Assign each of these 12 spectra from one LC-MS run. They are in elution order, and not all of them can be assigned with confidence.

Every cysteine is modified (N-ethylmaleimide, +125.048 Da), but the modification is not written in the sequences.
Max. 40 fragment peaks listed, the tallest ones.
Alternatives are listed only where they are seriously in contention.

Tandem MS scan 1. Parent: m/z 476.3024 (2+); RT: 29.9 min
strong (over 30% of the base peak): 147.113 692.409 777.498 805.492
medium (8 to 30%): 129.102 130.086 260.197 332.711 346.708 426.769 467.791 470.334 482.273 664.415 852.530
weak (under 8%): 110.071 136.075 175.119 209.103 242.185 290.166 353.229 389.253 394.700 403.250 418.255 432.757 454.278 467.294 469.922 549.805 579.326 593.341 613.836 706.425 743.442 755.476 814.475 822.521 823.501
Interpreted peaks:
ion	m/z
b6+	692.409
b7+	805.492
y1+	147.113
a7+	777.498
y7++	426.769
y1-H2O+	129.102
y1-NH3+	130.086
y2+	260.197
b4+	482.273
a6+	664.415
y7+	852.530
y4+	470.334
b6++	346.708
precursor-NH3++	467.791
b5++	290.166
internal PREPLI	706.425
y7-NH3++	418.255
b5+	579.326
internal PREPL	593.341
precursor-H2O++	467.294
a4+	454.278
y2-H2O+	242.185
b7++	403.250
y6+	755.476
b3+	353.229
Sequences that fit:
#1 VPREPLIK - 99%
Chemical formula: C44H78N12O11 | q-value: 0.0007

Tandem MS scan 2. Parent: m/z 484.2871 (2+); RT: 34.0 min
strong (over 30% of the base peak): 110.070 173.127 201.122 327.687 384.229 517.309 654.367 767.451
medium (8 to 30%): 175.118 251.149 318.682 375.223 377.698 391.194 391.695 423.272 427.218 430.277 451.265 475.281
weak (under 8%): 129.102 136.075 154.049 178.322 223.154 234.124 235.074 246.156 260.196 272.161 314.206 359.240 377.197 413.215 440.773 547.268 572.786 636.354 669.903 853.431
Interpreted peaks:
ion	m/z
y5+	517.309
y6++	327.687
y6+	654.367
y7++	384.229
a2+	173.127
y7+	767.451
b2+	201.122
immonium H	110.070
internal LH	251.149
precursor-H2O++	475.281
y7-H2O++	375.223
y4+	430.277
y1+	175.118
y6-H2O++	318.682
b4+	451.265
a4+	423.272
y8++	440.773
internal LH-CO	223.154
b3+	314.206
y2+	246.156
y6-H2O+	636.354
internal SAL	272.161
y3+	359.240
Sequences that fit:
#1 SILHSALAR - 65%
#2 SLLHSALAR - 35%

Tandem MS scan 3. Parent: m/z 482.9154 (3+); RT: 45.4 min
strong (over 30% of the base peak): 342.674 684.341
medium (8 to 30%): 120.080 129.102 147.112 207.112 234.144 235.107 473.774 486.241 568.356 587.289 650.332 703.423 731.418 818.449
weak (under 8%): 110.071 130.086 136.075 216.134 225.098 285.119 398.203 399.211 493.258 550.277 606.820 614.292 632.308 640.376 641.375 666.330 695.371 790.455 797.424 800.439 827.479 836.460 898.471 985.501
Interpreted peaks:
ion	m/z
y6+	684.341
y6++	342.674
immonium F	120.080
a2+	207.112
y5+	587.289
b2+	235.107
y12++	650.332
y4+	486.241
y10++	550.277
y7+	797.424
y11++	606.820
y6-H2O+	666.330
y3+	399.211
y8+	898.471
y9++	493.258
y9+	985.501
internal SH	225.098
immonium H	110.071
b6-H2O+	632.308
Sequences that fit:
#1 FSLNSTIPTSHSR - 99%
Chemical formula: C62H99N19O21 | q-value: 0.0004

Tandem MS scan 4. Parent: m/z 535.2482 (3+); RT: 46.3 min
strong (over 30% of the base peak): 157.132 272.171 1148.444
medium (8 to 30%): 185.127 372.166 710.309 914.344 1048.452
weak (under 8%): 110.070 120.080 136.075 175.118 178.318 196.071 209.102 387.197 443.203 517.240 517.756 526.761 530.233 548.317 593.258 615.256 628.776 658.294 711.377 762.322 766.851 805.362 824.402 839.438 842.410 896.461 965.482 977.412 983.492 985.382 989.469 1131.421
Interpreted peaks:
ion	m/z
y2+	272.171
a2+	157.132
y11++	710.309
internal YAH	372.166
b2+	185.127
y8+	1048.452
y9++	593.258
y7+	977.412
immonium F	120.080
immonium Y	136.075
y5+	762.322
internal YAHA	443.203
immonium H	110.070
y1+	175.118
y4+	615.256
b8+	842.410
internal AH	209.102
y10++	628.776
y12++	766.851
y3+	387.197
b9+	989.469
b8-H2O+	824.402
Sequences that fit:
#1 AIYAHASQFCDPR - 99%
Chemical formula: C71H102N20O21S | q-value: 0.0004

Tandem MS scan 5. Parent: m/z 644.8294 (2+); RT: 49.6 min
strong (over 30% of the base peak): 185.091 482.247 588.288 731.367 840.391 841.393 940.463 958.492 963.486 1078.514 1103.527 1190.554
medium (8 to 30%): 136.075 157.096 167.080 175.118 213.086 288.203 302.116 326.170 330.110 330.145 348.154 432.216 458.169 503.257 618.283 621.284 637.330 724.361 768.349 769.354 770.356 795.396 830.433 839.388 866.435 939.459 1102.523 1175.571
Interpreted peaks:
ion	m/z
y9+	963.486
y9++	482.247
y11++	588.288
y10+	1078.514
y7+	795.396
y6+	724.361
b3+	326.170
immonium Y	136.075
y1+	175.118
y8+	866.435
y11+	1175.571
y2+	288.203
y5+	637.330
Sequences that fit:
#1 IPDPAASGYELR - 99%
Chemical formula: C57H89N15O19 | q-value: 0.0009

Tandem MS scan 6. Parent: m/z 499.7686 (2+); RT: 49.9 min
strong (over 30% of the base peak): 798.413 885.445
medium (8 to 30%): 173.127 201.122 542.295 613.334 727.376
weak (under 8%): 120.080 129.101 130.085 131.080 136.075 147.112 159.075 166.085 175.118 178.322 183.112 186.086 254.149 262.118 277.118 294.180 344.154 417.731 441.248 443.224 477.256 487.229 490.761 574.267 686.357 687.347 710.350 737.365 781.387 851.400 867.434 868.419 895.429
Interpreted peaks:
ion	m/z
y8+	885.445
y7+	798.413
a2+	173.127
b2+	201.122
y6+	727.376
y5+	613.334
y4+	542.295
b2-H2O+	183.112
y3+	441.248
b3-H2O+	254.149
immonium F	120.080
y8-H2O+	867.434
y2+	294.180
y1+	147.112
y8-NH3+	868.419
precursor-H2O++	490.761
b7-H2O+	687.347
y1-H2O+	129.101
internal AN	186.086
internal SA	159.075
internal SA-CO	131.080
y1-NH3+	130.085
y7-NH3+	781.387
y6-NH3+	710.350
internal SANA	344.154
y8++	443.224
Sequences that fit:
#1 ISANATFFK - 99%
Chemical formula: C47H71N11O13 | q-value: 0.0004

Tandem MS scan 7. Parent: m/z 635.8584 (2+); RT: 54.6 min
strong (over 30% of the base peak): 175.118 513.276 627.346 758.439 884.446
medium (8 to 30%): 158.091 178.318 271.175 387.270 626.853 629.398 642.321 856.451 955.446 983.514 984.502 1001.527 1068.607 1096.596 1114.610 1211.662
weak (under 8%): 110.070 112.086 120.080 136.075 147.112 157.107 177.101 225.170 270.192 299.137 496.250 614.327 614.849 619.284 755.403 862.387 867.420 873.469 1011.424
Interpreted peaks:
ion	m/z
precursor-NH3++	627.346
b4+	513.276
y6+	758.439
y1+	175.118
b7+	884.446
b9+	1096.596
b8+	983.514
y3+	387.270
y9+	1114.610
b5+	642.321
y2-NH3+	271.175
y8+	1001.527
y5+	629.398
precursor-H2O++	626.853
y1-NH3+	158.091
a7+	856.451
a9+	1068.607
y8-NH3+	984.502
b6+	755.403
b7-NH3+	867.420
immonium R-NH3	112.086
y7+	873.469
b4-NH3+	496.250
y1-H2O+	157.107
a5+	614.327
b2+	270.192
Sequences that fit:
#1 RLQDELEVLR - 99%
Chemical formula: C54H95N17O18 | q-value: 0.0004

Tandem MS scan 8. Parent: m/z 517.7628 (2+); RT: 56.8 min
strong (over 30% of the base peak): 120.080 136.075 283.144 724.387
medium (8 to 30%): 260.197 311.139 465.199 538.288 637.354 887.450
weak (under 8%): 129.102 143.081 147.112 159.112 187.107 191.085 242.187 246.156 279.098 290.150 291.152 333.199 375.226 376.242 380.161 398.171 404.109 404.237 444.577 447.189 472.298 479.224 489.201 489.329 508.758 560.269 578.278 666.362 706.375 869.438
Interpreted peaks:
ion	m/z
y6+	724.387
a2+	283.144
immonium F	120.080
immonium Y	136.075
y7+	887.450
y2+	260.197
y4+	538.288
b2+	311.139
y5+	637.354
internal SVYD	465.199
y3+	375.226
y1+	147.112
y7-H2O+	869.438
y1-H2O+	129.102
internal SV	187.107
precursor-H2O++	508.758
b3-H2O+	380.161
internal SV-CO	159.112
b3+	398.171
y6-H2O+	706.375
b4-H2O+	479.224
internal YD	279.098
y2-H2O+	242.187
Sequences that fit:
#1 FYSVYDLK - 99%
Chemical formula: C51H71N9O14 | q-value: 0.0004

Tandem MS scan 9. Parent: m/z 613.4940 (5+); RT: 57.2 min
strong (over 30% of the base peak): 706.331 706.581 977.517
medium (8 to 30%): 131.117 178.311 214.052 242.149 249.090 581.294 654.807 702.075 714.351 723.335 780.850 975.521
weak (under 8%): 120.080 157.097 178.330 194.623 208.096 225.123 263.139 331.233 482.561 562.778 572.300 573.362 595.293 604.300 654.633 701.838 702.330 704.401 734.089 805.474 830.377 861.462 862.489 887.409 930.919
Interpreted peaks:
ion	m/z
y12++	723.335
y13++	780.850
y11++	654.807
b2+	242.149
y3++	194.623
y16++	930.919
y15++	887.409
y14++	830.377
y12+++	482.561
immonium F	120.080
b2-NH3+	225.123
y17+++	654.633
Sequences that fit:
#1 LQPARPYEFTSNVDHFGWQTGEDGRR - 90%
Chemical formula: C135H195N41O42 | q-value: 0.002
Looks chimeric with: TM[Oxidation]DGVMLELAK, 2+, precursor 612.30. Ions: b2+ 249.090, y3+ 331.233, y5+ 573.362, y6+ 704.401, y9+ 975.521

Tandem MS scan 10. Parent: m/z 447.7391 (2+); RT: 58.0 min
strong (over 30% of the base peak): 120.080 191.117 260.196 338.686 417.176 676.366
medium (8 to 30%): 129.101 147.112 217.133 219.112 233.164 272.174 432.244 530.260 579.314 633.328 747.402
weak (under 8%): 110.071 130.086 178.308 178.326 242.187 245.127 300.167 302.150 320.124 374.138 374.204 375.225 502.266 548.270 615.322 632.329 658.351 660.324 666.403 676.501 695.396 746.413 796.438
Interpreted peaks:
ion	m/z
y6+	676.366
y6++	338.686
immonium F	120.080
internal PFGD	417.176
a2+	191.117
y2+	260.196
y5+	579.314
b2+	219.112
y4+	432.244
y1+	147.112
internal PF-CO	217.133
y1-H2O+	129.101
internal PFGDI	530.260
y7+	747.402
internal PF	245.127
internal FGD	320.124
y6-H2O+	658.351
y1-NH3+	130.086
y2-H2O+	242.187
internal PFG	302.150
y3+	375.225
y7++	374.204
Sequences that fit:
#1 FAPFGDIK - 99%
Chemical formula: C44H63N9O11 | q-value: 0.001

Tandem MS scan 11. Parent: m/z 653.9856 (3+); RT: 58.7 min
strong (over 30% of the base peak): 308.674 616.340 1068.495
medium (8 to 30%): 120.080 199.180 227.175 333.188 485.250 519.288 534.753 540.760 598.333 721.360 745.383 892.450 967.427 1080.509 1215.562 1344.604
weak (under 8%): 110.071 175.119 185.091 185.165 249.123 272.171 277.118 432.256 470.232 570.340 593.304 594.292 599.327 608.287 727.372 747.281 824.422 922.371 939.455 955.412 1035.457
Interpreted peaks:
ion	m/z
y6+	616.340
y6++	308.674
b9+	1068.495
b5+	598.333
immonium F	120.080
b11+	1344.604
y7+	745.383
b10+	1215.562
y5+	519.288
b4+	485.250
b9++	534.753
y8+	892.450
y3+	333.188
b8+	939.455
internal EF	277.118
y4+	432.256
y7-H2O+	727.372
a5+	570.340
b10++	608.287
internal PEDEFE	747.281
b8++	470.232
b7+	824.422
y1+	175.119
internal PS	185.091
internal EF-CO	249.123
immonium H	110.071
Sequences that fit:
#1 LAYHIPEDEFEPSVASR - 99%
Chemical formula: C88H130N22O29 | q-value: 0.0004

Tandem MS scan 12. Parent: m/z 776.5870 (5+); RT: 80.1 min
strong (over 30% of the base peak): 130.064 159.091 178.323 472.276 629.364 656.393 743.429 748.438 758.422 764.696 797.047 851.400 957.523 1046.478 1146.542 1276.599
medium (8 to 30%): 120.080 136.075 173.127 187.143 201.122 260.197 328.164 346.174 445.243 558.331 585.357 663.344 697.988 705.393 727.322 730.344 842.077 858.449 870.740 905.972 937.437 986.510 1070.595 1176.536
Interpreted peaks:
ion	m/z
immonium W	159.091
y7+	743.429
b22+++	797.047
y4+	472.276
b21++	1146.542
y9+	957.523
b23++	1276.599
b21+++	764.696
b23+++	851.400
y6+	656.393
a2+	173.127
y5+	585.357
b2+	201.122
y2+	260.197
immonium Y	136.075
Sequences that fit:
#1 SLPVSKPDEHSTLETHSPYGEPYWALDVSALPDLK - 90%
Chemical formula: C176H264N42O57 | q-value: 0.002

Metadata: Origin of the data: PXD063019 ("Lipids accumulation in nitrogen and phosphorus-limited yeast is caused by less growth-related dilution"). The study covers Yarrowia lipolytica and Rhodotorula toruloides. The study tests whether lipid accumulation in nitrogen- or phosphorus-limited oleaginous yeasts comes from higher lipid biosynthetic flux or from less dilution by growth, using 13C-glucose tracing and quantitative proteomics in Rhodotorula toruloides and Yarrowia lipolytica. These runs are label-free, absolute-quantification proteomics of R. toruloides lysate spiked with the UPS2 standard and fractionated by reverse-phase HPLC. Sample details: strain: IFO0880; material: cells; method: label-free data-dependent acquisition, Orbitrap Fusion Lumos. Digestion: trypsin. Fragmentation was carried out by HCD.